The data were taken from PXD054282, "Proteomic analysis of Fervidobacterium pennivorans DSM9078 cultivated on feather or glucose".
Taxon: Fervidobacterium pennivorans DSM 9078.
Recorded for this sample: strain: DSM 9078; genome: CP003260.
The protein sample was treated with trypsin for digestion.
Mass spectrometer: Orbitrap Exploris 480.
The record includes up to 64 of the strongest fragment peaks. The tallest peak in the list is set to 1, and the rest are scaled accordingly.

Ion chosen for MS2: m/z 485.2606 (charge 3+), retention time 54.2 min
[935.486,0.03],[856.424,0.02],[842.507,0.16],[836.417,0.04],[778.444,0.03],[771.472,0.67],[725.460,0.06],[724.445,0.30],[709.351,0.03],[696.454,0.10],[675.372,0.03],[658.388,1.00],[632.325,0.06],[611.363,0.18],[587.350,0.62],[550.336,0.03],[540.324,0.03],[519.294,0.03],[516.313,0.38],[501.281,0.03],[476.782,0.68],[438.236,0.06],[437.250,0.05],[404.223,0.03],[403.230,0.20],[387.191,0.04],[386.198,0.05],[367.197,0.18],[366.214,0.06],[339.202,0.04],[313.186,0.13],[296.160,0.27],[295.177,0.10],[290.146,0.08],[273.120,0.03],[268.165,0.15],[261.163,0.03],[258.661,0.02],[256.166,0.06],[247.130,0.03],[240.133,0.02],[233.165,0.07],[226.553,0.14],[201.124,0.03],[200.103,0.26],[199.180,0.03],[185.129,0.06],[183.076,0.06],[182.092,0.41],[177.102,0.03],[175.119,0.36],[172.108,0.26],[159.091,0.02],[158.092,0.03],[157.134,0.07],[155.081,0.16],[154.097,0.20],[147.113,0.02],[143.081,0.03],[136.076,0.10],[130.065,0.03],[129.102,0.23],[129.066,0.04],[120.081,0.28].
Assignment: AGYKVVGFDIQEK
P(correct): 90%
PTMs: none | Elemental formula: C67H104N16O20 | Theoretical neutral mass: 1452.7613 Da | Explained intensity: 10% | Source protein: Nucleotide sugar dehydrogenase (Ferpe_0090, H9U9Q9) | Species: Fervidobacterium pennivorans | Order not fixed by the main ion series: A1-G2, Y3-V5, G7-F8, D9-E12
Annotated peaks:
147.113: y1
632.325: y5
836.417: y7
935.486: y8
129.066: b2
519.294: b5
129.102: y1-H2O
387.191: y3-NH3
501.281: b5-H2O
120.081: imm. F
136.076: imm. Y
Further peaks fit a co-eluting peptide: QAIAALIDR (2+), giving y1 175.119, b2 200.103, y2 290.146, b3 313.186, y3 403.230, y4 516.313, y5 587.350, y6 658.388, y7 771.472, y8 842.507